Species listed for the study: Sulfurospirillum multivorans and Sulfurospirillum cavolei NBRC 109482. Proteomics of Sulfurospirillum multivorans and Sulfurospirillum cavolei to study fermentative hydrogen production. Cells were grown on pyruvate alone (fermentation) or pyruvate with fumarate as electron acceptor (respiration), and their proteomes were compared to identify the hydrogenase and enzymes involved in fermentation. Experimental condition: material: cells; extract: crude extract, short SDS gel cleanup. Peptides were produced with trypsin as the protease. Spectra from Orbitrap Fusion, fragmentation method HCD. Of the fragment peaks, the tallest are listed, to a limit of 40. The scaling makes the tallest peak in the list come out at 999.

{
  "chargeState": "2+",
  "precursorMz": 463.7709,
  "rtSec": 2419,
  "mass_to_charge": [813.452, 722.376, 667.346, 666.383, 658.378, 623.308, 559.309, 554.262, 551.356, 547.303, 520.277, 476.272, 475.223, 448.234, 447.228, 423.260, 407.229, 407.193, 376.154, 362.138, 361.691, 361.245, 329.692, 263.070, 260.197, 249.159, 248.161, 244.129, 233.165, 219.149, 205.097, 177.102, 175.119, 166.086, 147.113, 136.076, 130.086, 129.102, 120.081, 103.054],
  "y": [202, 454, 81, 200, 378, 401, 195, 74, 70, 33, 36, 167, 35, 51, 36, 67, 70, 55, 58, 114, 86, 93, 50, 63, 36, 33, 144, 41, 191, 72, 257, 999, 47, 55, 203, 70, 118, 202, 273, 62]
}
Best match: LFDKYIK
Estimated probability: 0.99
Modifications: none | Elemental formula: C46H71N9O11 | Calculated mass: 925.5273 Da | Mass error: -0.1 ppm | Share of listed intensity explained: 34% | Bonds covered: 6 of 6 | Protein match: Hydrogenase-4 component I, small subunit (hyfI, A0AA86AN04) | Organism: Sulfurospirillum multivorans | Observed mass: 925.527 Da
Identified fragments:
120.081 F immonium
129.102 y1-H2O
130.086 y1-NH3
136.076 Y immonium
147.113 y1
233.165 a2
244.129 b4-NH3^2
260.197 y2
407.193 int(DKY)
407.229 y6^2
423.260 y3
520.277 int(DKYI)
551.356 y4
554.262 int(FDKY)
666.383 y5
667.346 b5
813.452 y6
Probable second peptide in the scan: GFVM[+15.9949]DLTK (2+, m/z 463.74): b2 205.097, y2 248.161, y3 361.245, y4 476.272, y5 623.308, y6 722.376